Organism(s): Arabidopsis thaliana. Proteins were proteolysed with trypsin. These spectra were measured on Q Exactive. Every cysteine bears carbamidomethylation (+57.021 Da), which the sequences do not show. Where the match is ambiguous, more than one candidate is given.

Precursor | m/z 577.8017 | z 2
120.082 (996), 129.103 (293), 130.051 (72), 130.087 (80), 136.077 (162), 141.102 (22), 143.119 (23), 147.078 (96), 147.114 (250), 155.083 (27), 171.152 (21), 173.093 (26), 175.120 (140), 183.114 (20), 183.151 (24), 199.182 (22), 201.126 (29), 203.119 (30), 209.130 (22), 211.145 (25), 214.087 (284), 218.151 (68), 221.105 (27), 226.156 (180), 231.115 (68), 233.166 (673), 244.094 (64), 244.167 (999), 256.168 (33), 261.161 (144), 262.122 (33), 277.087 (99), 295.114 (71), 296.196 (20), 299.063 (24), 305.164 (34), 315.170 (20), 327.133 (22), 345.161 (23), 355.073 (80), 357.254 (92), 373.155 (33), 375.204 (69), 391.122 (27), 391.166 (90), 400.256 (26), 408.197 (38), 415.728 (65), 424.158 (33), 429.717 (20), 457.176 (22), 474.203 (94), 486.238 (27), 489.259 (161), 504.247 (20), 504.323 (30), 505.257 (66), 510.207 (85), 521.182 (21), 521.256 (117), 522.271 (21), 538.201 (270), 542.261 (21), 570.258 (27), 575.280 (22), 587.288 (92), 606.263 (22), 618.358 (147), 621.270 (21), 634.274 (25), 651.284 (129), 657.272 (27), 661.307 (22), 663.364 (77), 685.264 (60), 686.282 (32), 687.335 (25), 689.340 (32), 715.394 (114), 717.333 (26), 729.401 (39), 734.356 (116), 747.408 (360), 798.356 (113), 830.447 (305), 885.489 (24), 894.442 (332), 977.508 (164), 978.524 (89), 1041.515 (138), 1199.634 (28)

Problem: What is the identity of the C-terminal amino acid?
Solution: K, that is, lysine.

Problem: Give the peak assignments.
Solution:
147.114	y1
244.167	y2
357.254	y3
504.323	y4
618.358	y5
747.408	y6
894.442	y7
1041.515	y8
521.256	y8^2+
261.161	b2
408.197	b3
651.284	b5
798.356	b6
129.103	y1-H2O
130.087	y1-NH3
226.156	y2-H2O
729.401	y6-H2O
830.447	y7-CH4SO
977.508	y8-CH4SO
489.259	y8-CH4SO^2+
587.288	b5-CH4SO
734.356	b6-CH4SO
233.166	a2
183.151	internal-LP-CO
211.145	internal-LP
244.094	internal-EN
262.122	internal-NF
277.087	internal-M[Oxidation]E
295.114	internal-FM[Oxidation]
373.155	internal-ENF-H2O
375.204	internal-NFL
391.166	internal-ENF
424.158	internal-FM[Oxidation]E
504.247	internal-ENFL
538.201	internal-FM[Oxidation]EN
120.082	imm(F)

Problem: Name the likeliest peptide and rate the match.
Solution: IFM[Oxidation]ENFLPK (confident)